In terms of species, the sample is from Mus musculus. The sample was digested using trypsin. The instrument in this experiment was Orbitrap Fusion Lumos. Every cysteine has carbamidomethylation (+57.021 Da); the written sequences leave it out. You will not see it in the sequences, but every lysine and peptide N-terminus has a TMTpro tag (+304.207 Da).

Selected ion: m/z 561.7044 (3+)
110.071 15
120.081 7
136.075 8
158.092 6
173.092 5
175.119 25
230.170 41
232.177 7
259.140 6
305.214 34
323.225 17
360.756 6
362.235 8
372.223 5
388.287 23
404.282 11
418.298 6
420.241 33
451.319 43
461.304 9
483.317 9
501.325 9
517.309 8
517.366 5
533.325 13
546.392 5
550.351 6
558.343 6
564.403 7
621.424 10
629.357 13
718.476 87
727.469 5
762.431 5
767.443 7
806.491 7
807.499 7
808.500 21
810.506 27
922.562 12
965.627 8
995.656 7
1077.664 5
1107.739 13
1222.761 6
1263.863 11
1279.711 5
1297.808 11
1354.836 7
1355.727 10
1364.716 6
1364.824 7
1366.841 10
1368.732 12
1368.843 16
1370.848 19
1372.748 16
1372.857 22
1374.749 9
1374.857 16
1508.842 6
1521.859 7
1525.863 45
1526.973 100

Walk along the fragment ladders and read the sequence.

From precursor m/z 561.7044 and charge 3+, the neutral mass comes to 1682.091 Da.

y ladder, starting at 19.018 for water plus a proton, read from the C-terminus:
y1 451.319: +432.301 = K(+304.21)
y2 564.403: +113.084 = L/I
y3 621.424: +57.021 = G
y4 718.476: +97.052 = P
y6 1263.863: +545.387 = maybe K(+304.21) + L/I; order not shown
From the final y ion to the whole peptide (MH+): 419.24 = D with the terminal +304.21

b ions read from the N-terminal end; the starting point is a proton (1.007):
b1 420.241: +419.234 = D with the terminal +304.21
b2 533.325: +113.084 = L/I
b3 965.627: +432.302 = K(+304.21)

The spectrum matches DIKPGLK, whose calculated mass is 1682.091 Da. The ladders do not distinguish L from I.

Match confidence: 0.99
Labelled peaks: 305.214 whole tag, 420.241 b1, 451.319 y1, 483.317 b3^2+, 533.325 b2, 546.392 y2-H2O, 564.403 y2, 621.424 y3, 718.476 y4, 965.627 b3, 1263.863 y6